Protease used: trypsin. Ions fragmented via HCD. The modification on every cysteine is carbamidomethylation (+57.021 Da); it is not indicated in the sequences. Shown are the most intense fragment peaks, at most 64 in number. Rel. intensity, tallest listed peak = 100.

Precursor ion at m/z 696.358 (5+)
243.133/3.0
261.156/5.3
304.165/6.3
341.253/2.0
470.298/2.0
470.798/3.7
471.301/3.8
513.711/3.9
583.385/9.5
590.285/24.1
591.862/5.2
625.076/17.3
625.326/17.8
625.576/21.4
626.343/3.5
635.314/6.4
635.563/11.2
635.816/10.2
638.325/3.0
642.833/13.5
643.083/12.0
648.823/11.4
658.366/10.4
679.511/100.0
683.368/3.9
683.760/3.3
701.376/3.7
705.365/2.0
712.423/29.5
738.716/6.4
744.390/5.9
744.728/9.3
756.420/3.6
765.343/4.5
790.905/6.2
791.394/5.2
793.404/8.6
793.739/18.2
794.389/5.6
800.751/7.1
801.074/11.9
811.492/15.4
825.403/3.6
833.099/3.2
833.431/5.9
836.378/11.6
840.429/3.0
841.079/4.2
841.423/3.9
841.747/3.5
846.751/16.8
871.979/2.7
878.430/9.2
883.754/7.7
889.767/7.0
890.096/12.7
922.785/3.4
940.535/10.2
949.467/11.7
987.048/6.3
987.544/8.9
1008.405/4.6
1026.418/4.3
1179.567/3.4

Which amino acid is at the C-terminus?
That is lysine (K).

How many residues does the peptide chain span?
29 residues long.

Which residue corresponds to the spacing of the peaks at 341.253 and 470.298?
Taking the difference yields 129.045, in agreement with glutamate (E), residue mass 129.043.

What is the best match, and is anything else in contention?
KLVELEVECM[Oxidation]EEPNHLDVDLETRIPVINK, probability 99%

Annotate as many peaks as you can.
b6 at 712.423 | y20(3+) M+1 at 793.739 | y21(3+) at 846.751 | b7 at 811.492 | y22(3+) M+1 at 890.096 | y17(3+) at 658.366 | b8 at 940.535 | b5 at 583.385 | y19(3+) M+1 at 744.728 | y17(2+) M+1 at 987.544 | y20(3+) at 793.404 | y22(3+) at 889.767 | y17(2+) at 987.048 | y19(3+) at 744.390 | y2 at 261.156 | y10(2+) at 591.862 | y8(2+) M+1 at 471.301 | y8(2+) at 470.798 | y18(3+) at 701.376 | y13(2+) at 756.420 | y23(3+) at 922.785 | b4 at 470.298 | b3 at 341.253

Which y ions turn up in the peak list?
y2, y8, y10, y13, y17, y18, y19, y20, y21, y22 and y23.